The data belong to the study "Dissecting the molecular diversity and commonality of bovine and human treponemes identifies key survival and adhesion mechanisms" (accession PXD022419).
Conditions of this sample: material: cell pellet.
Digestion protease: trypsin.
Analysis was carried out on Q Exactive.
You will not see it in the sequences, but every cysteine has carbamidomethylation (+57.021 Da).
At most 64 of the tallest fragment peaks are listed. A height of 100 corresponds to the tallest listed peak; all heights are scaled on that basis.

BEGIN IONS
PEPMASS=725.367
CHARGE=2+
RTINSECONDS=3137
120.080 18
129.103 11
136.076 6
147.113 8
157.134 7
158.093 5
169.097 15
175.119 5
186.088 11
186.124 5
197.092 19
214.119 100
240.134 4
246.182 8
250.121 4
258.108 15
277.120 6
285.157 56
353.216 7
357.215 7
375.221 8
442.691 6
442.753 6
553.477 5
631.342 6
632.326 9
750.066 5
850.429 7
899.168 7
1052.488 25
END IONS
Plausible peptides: {"VNALSDAFEQEVK": "99%"}
Formula: C63H100N16O23
Calculated monoisotopic mass: 1448.7147 Da
Matched intensity: 79%
Bonds covered: 8 of 12
Source protein: Methyl-galactoside transport system permease (HMPREF9195_01201, A0AA87NM37)
Observed mass: 1448.719 Da
Stretches of unproven order: V1-N2, S5-D6, A7-F8, E9-Q10
Assignments:
mz,ion
120.080,immonium F
129.103,y1-H2O
147.113,y1
158.093,internal NA-CO
186.088,internal NA
186.124,a2
197.092,b2-NH3
214.119,b2
246.182,y2
258.108,internal EQ
277.120,internal FE
285.157,b3
357.215,y3-H2O
375.221,y3
632.326,y5
850.429,y7
1052.488,y9